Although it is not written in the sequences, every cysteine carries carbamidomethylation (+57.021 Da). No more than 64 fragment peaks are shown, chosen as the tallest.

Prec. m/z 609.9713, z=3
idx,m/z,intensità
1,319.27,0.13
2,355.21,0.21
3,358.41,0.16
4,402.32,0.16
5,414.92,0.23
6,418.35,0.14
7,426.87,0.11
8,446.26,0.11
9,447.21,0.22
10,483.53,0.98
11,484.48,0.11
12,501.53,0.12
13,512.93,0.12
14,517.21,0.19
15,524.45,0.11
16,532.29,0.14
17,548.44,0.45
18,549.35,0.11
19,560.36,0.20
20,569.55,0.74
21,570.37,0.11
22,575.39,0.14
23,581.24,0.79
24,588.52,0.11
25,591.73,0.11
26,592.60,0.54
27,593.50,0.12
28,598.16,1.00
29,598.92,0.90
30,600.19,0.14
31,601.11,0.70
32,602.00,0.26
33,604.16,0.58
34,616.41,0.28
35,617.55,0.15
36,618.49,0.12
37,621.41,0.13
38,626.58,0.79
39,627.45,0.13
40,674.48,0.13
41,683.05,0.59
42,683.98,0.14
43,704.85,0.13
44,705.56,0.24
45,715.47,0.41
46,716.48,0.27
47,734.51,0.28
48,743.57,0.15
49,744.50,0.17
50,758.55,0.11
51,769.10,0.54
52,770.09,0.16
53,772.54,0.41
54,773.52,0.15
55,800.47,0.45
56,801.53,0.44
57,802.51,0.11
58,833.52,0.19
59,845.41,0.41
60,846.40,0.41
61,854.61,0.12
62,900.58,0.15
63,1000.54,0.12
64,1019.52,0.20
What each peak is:
402.32,y3
517.21,y4
616.41,y5
715.47,y6
358.41,y6^2
426.87,y7^2
483.53,y8^2
569.55,y10^2
626.58,y11^2
683.05,y12^2
769.10,y14^2
446.26,b4-18
548.44,b10-18^2
604.16,parent-18^3
Proposed sequence: QYGDLNGDLHVVDLNR
Match confidence: 0.99
Calculated mass: 1826.8911 Da; Bond coverage: 10 of 15; Measured neutral mass: 1826.892 Da; Stretches of unproven order: Q1-Y2, G3-D4, G7-D8, L14-R16

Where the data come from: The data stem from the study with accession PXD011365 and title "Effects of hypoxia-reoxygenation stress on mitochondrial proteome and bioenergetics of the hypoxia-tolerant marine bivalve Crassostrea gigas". The origin of the sample is Magallana gigas. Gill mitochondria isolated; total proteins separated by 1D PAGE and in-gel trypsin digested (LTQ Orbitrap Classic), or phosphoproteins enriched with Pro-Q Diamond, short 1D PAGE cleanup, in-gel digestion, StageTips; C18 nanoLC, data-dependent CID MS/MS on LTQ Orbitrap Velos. Proteins were proteolysed with trypsin. Fragment masses are of low resolution, good to about 0.5 m/z.